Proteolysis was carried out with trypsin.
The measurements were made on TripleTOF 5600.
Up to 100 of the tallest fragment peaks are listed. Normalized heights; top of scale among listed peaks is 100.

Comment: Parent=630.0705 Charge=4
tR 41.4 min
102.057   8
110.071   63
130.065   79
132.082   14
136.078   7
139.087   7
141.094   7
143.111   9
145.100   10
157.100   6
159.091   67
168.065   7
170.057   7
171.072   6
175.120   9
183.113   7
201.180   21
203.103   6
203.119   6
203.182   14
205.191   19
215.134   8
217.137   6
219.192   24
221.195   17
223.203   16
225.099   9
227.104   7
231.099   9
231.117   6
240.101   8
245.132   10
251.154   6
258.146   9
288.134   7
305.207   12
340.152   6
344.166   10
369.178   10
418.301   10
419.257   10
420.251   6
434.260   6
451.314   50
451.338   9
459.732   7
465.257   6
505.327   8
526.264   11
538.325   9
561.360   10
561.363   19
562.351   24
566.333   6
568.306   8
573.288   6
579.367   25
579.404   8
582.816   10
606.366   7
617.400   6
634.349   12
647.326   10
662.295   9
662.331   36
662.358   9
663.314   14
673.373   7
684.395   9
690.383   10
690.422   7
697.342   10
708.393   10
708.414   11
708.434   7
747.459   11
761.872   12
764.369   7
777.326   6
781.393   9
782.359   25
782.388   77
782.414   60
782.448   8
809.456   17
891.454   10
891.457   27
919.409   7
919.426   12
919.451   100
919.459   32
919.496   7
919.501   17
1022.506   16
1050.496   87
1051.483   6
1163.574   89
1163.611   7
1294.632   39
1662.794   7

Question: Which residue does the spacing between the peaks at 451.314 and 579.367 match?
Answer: The spacing comes out at 128.053. That corresponds to glutamine (Q), residue mass 128.059.

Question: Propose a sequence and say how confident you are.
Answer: (+304.21)-NFTDHMLMVEWTEQK(+304.21) - 99%

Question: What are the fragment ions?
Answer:
y(1) 451.31
y(2) 579.37
y(3) 708.41
y(4) 809.46
b(1) 419.26
b(2) 566.33
b(4) 782.39
b(5) 919.46
b(6) 1050.50
b(7) 1163.57
b(8) 1294.63
b(9)^2 697.34
b(10)^2 761.87
y(2)-18 561.36
y(2)-17 562.35
y(3)-18 690.42
b(4)-18 764.37
b(7)-18^2 573.29
a(2) 538.33
a(5) 891.46
imm H 110.07
imm W 159.09